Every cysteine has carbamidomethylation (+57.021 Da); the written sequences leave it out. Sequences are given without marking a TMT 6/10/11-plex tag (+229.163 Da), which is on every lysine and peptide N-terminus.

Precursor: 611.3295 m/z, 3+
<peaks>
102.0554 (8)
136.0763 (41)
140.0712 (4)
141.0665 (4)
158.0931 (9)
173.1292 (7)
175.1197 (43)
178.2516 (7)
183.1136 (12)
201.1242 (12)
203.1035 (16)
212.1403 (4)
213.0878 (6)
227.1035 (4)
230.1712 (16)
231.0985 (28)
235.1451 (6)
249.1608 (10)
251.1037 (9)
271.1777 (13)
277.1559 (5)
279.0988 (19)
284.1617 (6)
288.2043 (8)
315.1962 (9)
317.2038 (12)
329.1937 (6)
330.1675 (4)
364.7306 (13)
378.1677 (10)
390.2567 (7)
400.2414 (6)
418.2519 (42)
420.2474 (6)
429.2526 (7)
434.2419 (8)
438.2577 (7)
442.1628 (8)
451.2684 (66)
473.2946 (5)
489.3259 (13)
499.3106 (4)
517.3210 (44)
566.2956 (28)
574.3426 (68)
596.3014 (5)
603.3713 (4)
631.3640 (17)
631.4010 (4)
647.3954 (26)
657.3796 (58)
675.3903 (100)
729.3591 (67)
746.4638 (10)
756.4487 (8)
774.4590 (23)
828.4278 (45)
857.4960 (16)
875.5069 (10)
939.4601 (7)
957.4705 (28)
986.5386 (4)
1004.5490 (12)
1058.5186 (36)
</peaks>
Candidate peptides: {"STVGTVTEVYDYLR": "almost certain, 99%"}
Molecular formula: C79[13C]4H131N18[15N]O27
Error: +5.5 ppm
Explained intensity: 90%
Species: Desulfitobacterium hafniense
Measured neutral mass: 1830.967 Da
Order taken from the database: none
Peak assignments: 102.0554 Imm-E | 136.0763 Imm-Y | 158.0931 y1-NH3 | 173.1292 internal TV-CO | 175.1197 y1 | 183.1136 internal TV-H2O | 201.1242 internal TV | 203.1035 internal TE-CO | 213.0878 internal TE-H2O | 230.1712 intact tag | 231.0985 internal TE | 249.1608 internal YL-CO | 251.1037 internal YD-CO | 271.1777 y2-NH3 | 277.1559 internal YL | 279.0988 internal YD | 288.2043 y2 | 317.2038 b1 | 330.1675 internal VTE | 378.1677 internal VYD | 390.2567 a2 | 400.2414 b2-H2O | 418.2519 b2 | 434.2419 y3-NH3 | 442.1628 internal YDY | 451.2684 y3 | 489.3259 a3 | 499.3106 b3-H2O | 517.3210 b3 | 566.2956 y4 | 574.3426 b4 | 647.3954 a5 | 657.3796 b5-H2O | 675.3903 b5 | 729.3591 y5 | 746.4638 a6 | 756.4487 b6-H2O | 774.4590 b6 | 828.4278 y6 | 857.4960 b7-H2O | 875.5069 b7 | 939.4601 y7-H2O | 957.4705 y7 | 986.5386 b8-H2O | 1004.5490 b8 | 1058.5186 y8

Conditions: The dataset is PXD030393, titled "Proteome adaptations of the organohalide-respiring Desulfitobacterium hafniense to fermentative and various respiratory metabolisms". This sample is of Desulfitobacterium hafniense DCB-2 origin. Sample conditions: strain: DCB-2; material: cells; extract: OFF-Gel peptide fraction; fraction: 02. Proteolytic enzyme: trypsin. Fragmentation was carried out by HCD, with Orbitrap Fusion Lumos as the instrument.